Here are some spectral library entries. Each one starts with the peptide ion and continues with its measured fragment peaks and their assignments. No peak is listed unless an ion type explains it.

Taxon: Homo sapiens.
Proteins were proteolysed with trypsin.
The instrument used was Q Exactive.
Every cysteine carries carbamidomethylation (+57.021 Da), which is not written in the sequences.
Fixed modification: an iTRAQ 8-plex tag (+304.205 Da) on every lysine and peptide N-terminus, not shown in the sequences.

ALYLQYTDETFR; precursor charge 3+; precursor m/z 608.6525
136.076 | 1.00 <Y immonium>
376.246 | 0.70 <b_1>
652.394 | 0.51 <b_3>
175.119 | 0.42 <y_1>
552.278 | 0.24 <y_4>
768.353 | 0.21 <y_6>
931.415 | 0.19 <y_7>
624.399 | 0.18 <a_3>
667.305 | 0.14 <y_5>
101.071 | 0.12 <Q immonium>
461.337 | 0.11 <a_2>
158.092 | 0.10 <y_1-NH3>
Match probability: 99%

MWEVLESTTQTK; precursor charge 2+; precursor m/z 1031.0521
436.250 | 1.00 <b_1>
751.372 | 0.79 <b_3>
451.315 | 0.62 <y_1>
850.440 | 0.51 <b_4>
305.209 | 0.40 <tag ion>
552.365 | 0.28 <y_2>
622.329 | 0.27 <b_2>
963.526 | 0.26 <b_5>
408.256 | 0.25 <a_1>
1092.564 | 0.24 <b_6>
594.334 | 0.21 <a_2>
969.558 | 0.17 <y_6>
723.375 | 0.13 <a_3>
1098.590 | 0.12 <y_7>
Match probability: 99%